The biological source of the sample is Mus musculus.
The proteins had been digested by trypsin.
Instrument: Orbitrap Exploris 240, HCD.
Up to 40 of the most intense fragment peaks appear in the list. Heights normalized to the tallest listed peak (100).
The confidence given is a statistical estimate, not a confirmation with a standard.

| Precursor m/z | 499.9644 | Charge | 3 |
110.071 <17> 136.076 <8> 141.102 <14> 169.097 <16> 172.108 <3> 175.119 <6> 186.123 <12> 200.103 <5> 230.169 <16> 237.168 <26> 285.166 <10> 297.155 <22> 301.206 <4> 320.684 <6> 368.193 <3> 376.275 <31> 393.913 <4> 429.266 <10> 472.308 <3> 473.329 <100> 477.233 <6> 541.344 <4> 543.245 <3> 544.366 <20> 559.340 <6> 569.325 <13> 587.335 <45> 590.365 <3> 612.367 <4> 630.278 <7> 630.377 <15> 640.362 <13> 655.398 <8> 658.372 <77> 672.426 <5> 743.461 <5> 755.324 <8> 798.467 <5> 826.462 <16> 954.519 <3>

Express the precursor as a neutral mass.
M = (m/z − 1.00728) × 3 = 1496.871 Da.

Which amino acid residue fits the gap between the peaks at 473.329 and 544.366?
The difference is 71.037, which corresponds to alanine (A), residue mass 71.037.

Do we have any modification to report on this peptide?
Yes. Modification list: a TMT 6/10/11-plex tag on the N-terminus and a TMT 6/10/11-plex tag on K11.

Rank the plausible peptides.
(+229.16)-AQASAPAQAPK(+229.16)
Reliability: secure

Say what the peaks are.
internal-AP-CO = 141.102, internal-AP = 169.097, internal-QA-CO = 172.108, internal-QA = 200.103, cleaved tag = 230.169, y2(2+) = 237.168, internal-PAQ = 297.155, b1 = 301.206, internal-APAQ = 368.193, y1 = 376.275, b2 = 429.266, a3 = 472.308, y2 = 473.329, y3 = 544.366, a4 = 559.340, b4-H2O = 569.325, b4 = 587.335, a5 = 630.377, b5-H2O = 640.362, y4-NH3 = 655.398, b5 = 658.372, y4 = 672.426, y5 = 743.461, a7 = 798.467, b7 = 826.462, b8 = 954.519

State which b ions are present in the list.
b1, b2, b4, b5, b7 and b8.

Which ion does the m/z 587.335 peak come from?
The ion b4 gives the peak at m/z 587.335; it corresponds to the first 4 residues (AQAS), charge 1+.

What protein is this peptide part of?
Large ribosomal subunit protein eL29 (Rpl29, P47915), residues 135 to 145.

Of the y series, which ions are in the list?
y1, y2, y3, y4 and y5.